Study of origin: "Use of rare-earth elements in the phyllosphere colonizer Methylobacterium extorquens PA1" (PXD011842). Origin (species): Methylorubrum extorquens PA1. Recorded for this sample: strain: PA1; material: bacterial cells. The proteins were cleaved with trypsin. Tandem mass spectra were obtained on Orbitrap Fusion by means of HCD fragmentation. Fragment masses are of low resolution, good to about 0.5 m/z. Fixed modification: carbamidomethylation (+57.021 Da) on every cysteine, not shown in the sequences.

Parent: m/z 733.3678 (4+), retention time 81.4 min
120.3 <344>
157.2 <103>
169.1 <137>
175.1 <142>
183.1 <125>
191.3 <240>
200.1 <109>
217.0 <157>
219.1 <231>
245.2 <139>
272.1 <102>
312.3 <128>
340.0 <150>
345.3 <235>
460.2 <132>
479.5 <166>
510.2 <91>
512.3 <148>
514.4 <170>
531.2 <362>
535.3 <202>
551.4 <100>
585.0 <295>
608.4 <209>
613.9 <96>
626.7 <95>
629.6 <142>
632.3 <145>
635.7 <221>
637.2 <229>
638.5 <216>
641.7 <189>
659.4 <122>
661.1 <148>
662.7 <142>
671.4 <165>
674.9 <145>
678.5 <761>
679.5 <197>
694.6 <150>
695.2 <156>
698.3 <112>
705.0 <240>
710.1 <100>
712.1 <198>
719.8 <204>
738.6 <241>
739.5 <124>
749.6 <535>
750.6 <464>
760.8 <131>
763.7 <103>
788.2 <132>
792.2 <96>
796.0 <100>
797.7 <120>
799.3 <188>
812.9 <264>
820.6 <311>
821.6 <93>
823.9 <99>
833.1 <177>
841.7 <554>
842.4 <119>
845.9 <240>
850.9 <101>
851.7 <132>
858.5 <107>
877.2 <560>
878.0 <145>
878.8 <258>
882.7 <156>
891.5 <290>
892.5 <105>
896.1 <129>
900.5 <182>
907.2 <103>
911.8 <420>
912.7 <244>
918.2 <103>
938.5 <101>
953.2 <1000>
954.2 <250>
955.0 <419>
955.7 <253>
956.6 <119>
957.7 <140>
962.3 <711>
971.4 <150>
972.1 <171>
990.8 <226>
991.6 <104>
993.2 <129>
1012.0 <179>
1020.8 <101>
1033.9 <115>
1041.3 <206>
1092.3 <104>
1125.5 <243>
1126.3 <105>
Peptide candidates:
- MIVTQITHHDLDGYGASTVAAAFADVAR	very high
Elemental formula: C128H200N36O41S | Calculated monoisotopic mass: 2929.4392 Da | Precursor error: +1.0 ppm | Share of listed intensity explained: 31% | Cleavages seen: 12 of 27 | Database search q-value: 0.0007 | Observed mass: 2929.442 Da | Order taken from the database: M1-I2, V3-G15, S17-T18, V26-A27
Assignments:
* 120.3 = F immonium
* 175.1 = y1
* 245.2 = b2
* 345.3 = y3
* 460.2 = y4
* 531.2 = y5
* 678.5 = y6
* 679.5 = y6 13C
* 749.6 = y7
* 820.6 = y8
* 841.7 = b15^2+
* 877.2 = b16^2+
* 891.5 = y9
* 892.5 = y9 13C
* 911.8 = b17-H2O^2+
* 962.3 = b18-H2O^2+
* 990.8 = y10
* 991.6 = y10 13C
* 1020.8 = b19^2+